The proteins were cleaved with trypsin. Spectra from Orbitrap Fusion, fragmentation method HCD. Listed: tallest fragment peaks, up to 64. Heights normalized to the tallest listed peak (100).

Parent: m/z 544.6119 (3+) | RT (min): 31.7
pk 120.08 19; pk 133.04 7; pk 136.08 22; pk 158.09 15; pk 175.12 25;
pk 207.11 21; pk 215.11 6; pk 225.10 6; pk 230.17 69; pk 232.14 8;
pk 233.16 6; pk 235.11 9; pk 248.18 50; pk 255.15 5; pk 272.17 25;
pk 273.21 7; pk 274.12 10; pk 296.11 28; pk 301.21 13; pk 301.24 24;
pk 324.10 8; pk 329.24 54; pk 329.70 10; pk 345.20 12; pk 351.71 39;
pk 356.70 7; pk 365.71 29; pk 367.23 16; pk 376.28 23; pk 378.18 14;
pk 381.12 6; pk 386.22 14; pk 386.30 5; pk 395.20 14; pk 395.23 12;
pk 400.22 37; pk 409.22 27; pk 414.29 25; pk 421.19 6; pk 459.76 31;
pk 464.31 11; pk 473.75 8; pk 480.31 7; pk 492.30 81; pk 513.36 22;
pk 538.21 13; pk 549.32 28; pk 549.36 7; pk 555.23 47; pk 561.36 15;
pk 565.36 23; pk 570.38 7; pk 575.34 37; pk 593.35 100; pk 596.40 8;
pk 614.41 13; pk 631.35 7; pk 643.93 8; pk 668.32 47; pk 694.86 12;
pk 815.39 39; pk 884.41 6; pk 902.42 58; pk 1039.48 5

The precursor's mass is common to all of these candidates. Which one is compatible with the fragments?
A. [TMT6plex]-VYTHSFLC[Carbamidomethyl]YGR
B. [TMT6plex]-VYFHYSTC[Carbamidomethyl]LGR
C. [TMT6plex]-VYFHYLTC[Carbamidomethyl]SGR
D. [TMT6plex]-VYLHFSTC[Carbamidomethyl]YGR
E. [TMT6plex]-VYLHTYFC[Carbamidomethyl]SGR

Option A: [TMT6plex]-VYTHSFLC[Carbamidomethyl]YGR. Matches among the b and y ions: 13 for A, 4 for B, 4 for C, 6 for D and 4 for E.

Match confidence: 99%
Peak identities:
* 120.08 = imm(F)
* 133.04 = imm(C(cam))
* 136.08 = imm(Y)
* 158.09 = y1-NH3
* 175.12 = y1
* 207.11 = SF-CO internal
* 215.11 = y2-NH3
* 225.10 = HS internal
* 230.17 = intact tag
* 232.14 = y2
* 235.11 = SF internal
* 274.12 = LC[Carbamidomethyl] internal
* 296.11 = C[Carbamidomethyl]Y-CO internal
* 301.24 = a1
* 324.10 = C[Carbamidomethyl]Y internal
* 329.24 = b1
* 356.70 = b4-H2O 2+
* 365.71 = b4 2+
* 378.18 = y3-NH3
* 381.12 = C[Carbamidomethyl]YG internal
* 395.20 = y3
* 400.22 = b5-H2O 2+
* 409.22 = b5 2+
* 421.19 = FLC[Carbamidomethyl] internal
* 464.31 = a2
* 473.75 = b6-H2O 2+
* 492.30 = b2
* 538.21 = y4-NH3
* 555.23 = y4
* 565.36 = a3
* 575.34 = b3-H2O
* 593.35 = b3
* 668.32 = y5
* 815.39 = y6
* 884.41 = y7-H2O
* 902.42 = y7
* 1039.48 = y8